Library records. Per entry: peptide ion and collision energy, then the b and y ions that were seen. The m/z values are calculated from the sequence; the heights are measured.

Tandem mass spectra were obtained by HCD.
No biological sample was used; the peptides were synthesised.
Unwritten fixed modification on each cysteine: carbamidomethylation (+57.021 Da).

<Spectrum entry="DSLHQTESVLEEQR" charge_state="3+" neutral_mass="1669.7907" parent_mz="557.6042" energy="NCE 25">
<mzs>175.119 203.066 281.135 303.178 337.677 341.661 387.211 406.183 430.727 432.220 449.699 453.209 499.233 555.775 561.263 581.268 620.296 674.347 678.331 682.315 734.873 773.415 811.358 860.447 898.390 989.490 997.458 1110.543</mzs>
<intensities>50 23 17 117 268 16 36 65 18 329 147 41 63 30 948 63 17 1000 26 83 24 105 171 175 349 10 232 34</intensities>
<annotation>"y1" "b2" "y4^2" "y2" "y5^2" "b6^2" "y6^2" "b7^2" "y7^2" "y3" "b8^2" "b4" "b9^2" "b10^2" "y4" "b5" "b11^2" "y5" "y11^2" "b6" "y12^2" "y6" "b7" "y7" "b8" "y8" "b9" "b10"</annotation>
</Spectrum>

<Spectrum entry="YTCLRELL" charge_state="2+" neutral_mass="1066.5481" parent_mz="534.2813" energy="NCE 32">
<mzs>132.102 245.186 265.118 347.671 402.226 412.192 425.149 452.750 468.734 530.330 643.414 694.334 803.444 823.377 904.492 936.461</mzs>
<intensities>97 25 132 8 31 46 19 21 10 135 265 38 1000 146 536 66</intensities>
<annotation>"y1" "y2" "b2" "b5^2" "y6^2" "b6^2" "b3" "y7^2" "b7^2" "y4" "y5" "b5" "y6" "b6" "y7" "b7"</annotation>
</Spectrum>

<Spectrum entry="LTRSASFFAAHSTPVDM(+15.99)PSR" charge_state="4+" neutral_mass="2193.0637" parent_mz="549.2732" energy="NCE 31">
<mzs>175.119 180.106 215.139 253.623 262.151 311.137 359.204 371.240 382.208 409.197 459.902 491.261 492.253 503.237 506.239 563.618 571.767 595.309 616.341 621.266 638.825 689.349 694.334 716.338 720.334 737.875 763.410 787.410 817.387 844.923 910.478 918.435 918.441 981.515 1052.552</mzs>
<intensities>179 112 55 53 62 77 1000 27 47 67 40 40 86 31 221 33 44 206 168 396 241 632 59 111 46 43 206 169 87 299 102 42 42 56 159</intensities>
<annotation>"y1" "y3^2" "b2" "y4^2" "y2" "y5^2" "y3" "b3" "b7^2" "y7^2" "b13^3" "b9^2" "b14^3" "y9^2" "y4" "b16^3" "y10^2" "b11^2" "b6" "y5" "b12^2" "b13^2" "y19^3" "y13^2" "y6" "b14^2" "b7" "b15^2" "y7" "b16^2" "b8" "y8" "b17^2" "b9" "b10"</annotation>
</Spectrum>

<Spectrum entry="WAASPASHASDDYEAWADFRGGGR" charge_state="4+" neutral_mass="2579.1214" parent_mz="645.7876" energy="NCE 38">
<mzs>175.119 232.140 258.124 289.162 325.180 329.161 346.183 382.694 418.212 462.218 511.252 546.770 611.292 637.279 649.353 666.289 689.968 692.823 722.319 745.656 750.337 751.330 764.380 798.688 807.850 835.417 851.366 886.885 955.414 998.930 1034.449 1082.975 1384.639</mzs>
<intensities>130 22 319 18 1000 96 141 34 50 32 86 275 127 225 258 149 36 400 264 47 290 226 29 19 116 39 526 593 167 148 54 57 18</intensities>
<annotation>"y1" "y2" "b2" "y3" "y6^2" "b3" "y4" "y7^2" "y8^2" "y12^3" "y9^2" "y10^2" "y11^2" "y17^3" "y6" "y18^3" "y19^3" "y12^2" "y20^3" "b20^3" "y13^2" "y21^3" "y7" "y23^3" "y14^2" "y8" "y15^2" "y16^2" "y17^2" "y18^2" "y19^2" "y20^2" "y12"</annotation>
</Spectrum>

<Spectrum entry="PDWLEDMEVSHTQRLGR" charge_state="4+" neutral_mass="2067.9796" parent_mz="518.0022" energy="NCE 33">
<mzs>175.119 213.087 232.140 289.835 315.196 318.846 345.224 351.869 365.720 394.883 399.166 434.249 438.563 476.905 477.765 512.250 527.299 591.821 613.289 641.293 657.341 714.854 756.320 779.376 835.918 887.360 1016.403</mzs>
<intensities>105 246 14 34 8 67 91 49 103 13 303 191 41 32 901 147 1000 803 34 95 406 369 352 446 360 50 40</intensities>
<annotation>"y1" "b2" "y2" "y7^3" "y5^2" "y8^3" "y3" "y9^3" "y6^2" "y10^3" "b3" "y7^2" "y11^3" "y12^3" "y8^2" "b4" "y9^2" "y10^2" "b15^3" "b5" "y11^2" "y12^2" "b6" "y13^2" "y14^2" "b7" "b8"</annotation>
</Spectrum>

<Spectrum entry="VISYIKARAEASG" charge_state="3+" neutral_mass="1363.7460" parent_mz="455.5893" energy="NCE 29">
<mzs>163.071 213.160 234.108 300.192 363.151 395.214 451.756 463.255 533.288 566.330 576.804 590.289 601.848 633.346 645.364 661.326 789.421 902.505 1065.569 1152.601</mzs>
<intensities>85 129 12 17 4 53 108 7 84 17 1000 28 28 399 17 179 217 114 11 9</intensities>
<annotation>"y2" "b2" "y3" "b3" "y4" "y8^2" "y9^2" "b4" "y10^2" "b10^2" "y11^2" "y6" "b11^2" "y12^2" "b12^2" "y7" "y8" "y9" "y10" "y11"</annotation>
</Spectrum>